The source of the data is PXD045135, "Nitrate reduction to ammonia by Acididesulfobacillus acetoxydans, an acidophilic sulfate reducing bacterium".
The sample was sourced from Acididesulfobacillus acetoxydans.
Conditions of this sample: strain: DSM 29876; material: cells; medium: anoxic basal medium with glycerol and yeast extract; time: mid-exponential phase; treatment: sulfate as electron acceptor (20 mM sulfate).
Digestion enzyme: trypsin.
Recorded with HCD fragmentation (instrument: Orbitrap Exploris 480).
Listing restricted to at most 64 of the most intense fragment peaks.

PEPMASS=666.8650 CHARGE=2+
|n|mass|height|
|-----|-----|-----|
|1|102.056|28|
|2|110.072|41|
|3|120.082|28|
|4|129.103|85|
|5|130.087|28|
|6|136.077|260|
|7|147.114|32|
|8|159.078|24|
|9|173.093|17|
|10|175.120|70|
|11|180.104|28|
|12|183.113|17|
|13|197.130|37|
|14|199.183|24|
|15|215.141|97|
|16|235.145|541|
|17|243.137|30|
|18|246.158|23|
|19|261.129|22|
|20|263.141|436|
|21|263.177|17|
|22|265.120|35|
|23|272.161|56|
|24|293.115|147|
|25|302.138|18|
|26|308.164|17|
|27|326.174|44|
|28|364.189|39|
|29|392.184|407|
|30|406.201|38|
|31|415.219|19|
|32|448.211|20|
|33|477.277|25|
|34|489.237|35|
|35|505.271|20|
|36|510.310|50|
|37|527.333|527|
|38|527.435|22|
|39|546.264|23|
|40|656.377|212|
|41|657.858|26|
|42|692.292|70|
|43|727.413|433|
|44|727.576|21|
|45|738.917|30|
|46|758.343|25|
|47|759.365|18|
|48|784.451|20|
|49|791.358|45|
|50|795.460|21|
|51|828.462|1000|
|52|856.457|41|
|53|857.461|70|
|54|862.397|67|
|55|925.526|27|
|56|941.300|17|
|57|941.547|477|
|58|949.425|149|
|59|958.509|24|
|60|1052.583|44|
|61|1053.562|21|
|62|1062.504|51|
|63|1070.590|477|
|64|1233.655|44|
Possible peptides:
1. VYEITAEPALAR (0.99)
Elemental formula: C60H97N15O19; Calculated mass: 1331.7085 Da; Error: +5.2 ppm; Intensity explained: 82%; Cleavages seen: 9 of 11; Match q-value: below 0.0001; Source protein: Riboflavin synthase (DEACI_2502, A0A8S0VXE9); Neutral mass: 1331.715 Da
Interpreted peaks:
imm. E: 102.056
imm. Y: 136.077
internal TA: 173.093
y1: 175.120
internal IT-18: 197.130
internal IT: 215.141
a2: 235.145
internal EI: 243.137
y2: 246.158
b2: 263.141
internal YE-28: 265.120
internal YE: 293.115
internal TAE: 302.138
a3: 364.189
b3: 392.184
internal YEI: 406.201
internal EITA: 415.219
a4: 477.277
b4: 505.271
y5-17: 510.310
y5: 527.333
y6: 656.377
precursor-18^2: 657.858
y7: 727.413
y8: 828.462
y9: 941.547
y10-18: 1052.583
y10-17: 1053.562
y10: 1070.590
y11: 1233.655
Probably mixed in: SALLSAVTDDEGR (2+, m/z 667.34): b2 159.078, b3 272.161, y6 692.292, y7 791.358, y8 862.397, y9 949.425